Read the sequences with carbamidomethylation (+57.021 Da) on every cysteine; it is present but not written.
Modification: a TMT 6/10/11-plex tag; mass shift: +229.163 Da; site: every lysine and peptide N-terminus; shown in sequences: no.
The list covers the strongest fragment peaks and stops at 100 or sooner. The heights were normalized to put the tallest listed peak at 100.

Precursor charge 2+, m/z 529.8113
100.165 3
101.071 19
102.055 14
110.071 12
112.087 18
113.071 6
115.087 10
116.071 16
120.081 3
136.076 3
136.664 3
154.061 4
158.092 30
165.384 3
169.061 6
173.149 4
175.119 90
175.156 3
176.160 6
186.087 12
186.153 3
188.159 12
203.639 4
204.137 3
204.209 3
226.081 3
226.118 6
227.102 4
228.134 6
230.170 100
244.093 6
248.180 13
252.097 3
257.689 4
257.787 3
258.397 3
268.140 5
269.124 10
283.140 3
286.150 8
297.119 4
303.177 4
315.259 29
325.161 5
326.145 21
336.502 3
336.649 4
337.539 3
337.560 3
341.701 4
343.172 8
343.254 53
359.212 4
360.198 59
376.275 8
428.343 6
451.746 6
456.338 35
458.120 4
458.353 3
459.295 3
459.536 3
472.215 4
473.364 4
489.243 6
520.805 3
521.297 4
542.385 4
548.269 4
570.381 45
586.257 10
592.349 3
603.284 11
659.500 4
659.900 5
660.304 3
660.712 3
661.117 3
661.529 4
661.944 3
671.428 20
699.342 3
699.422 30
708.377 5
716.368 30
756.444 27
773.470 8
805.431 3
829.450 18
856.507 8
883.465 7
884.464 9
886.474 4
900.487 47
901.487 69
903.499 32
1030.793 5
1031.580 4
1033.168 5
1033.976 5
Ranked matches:
  LLNEGQR: 99%
Modifications: only the fixed ones | Formula: C42[13C]4H80N13[15N]O14 | Calculated mass: 1057.6083 Da | Precursor mass error: -0.2 ppm | Share of listed intensity explained: 58% | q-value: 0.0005 | Source protein: Dipeptidyl peptidase 2 (Dpp7, Q9ET22) | Position in protein: 306-312 | Species: Mus musculus | Residues whose order the peaks leave open: none
Peaks accounted for: 101.071 -> Imm-Q, 102.055 -> Imm-E, 112.087 -> Imm-R-NH3, 158.092 -> y1-NH3+, 175.119 -> y1+, 186.087 -> internal-GQ, 226.081 -> internal-NE-H2O, 228.134 -> internal-LN, 230.170 -> whole tag, 244.093 -> internal-NE, 286.150 -> y2-NH3+, 303.177 -> y2+, 315.259 -> a1+, 343.172 -> y3-NH3+, 343.254 -> b1+, 360.198 -> y3+, 428.343 -> a2+, 456.338 -> b2+, 472.215 -> y4-NH3+, 489.243 -> y4+, 520.805 -> parent-H2O++, 521.297 -> parent-NH3++, 542.385 -> a3+, 570.381 -> b3+, 586.257 -> y5-NH3+, 603.284 -> y5+, 671.428 -> a4+, 699.342 -> y6-NH3+, 699.422 -> b4+, 716.368 -> y6+, 756.444 -> b5+

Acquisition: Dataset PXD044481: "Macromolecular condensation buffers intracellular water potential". Derived from Mus musculus. Conditions of this sample: material: primary lung fibroblasts; tmt channels: control, hypoosmotic, hyperosmotic, low temperature, high temperature (duplicates) mixed in one run. Protease for the digest: trypsin. Instrument: Q Exactive; fragmentation: HCD.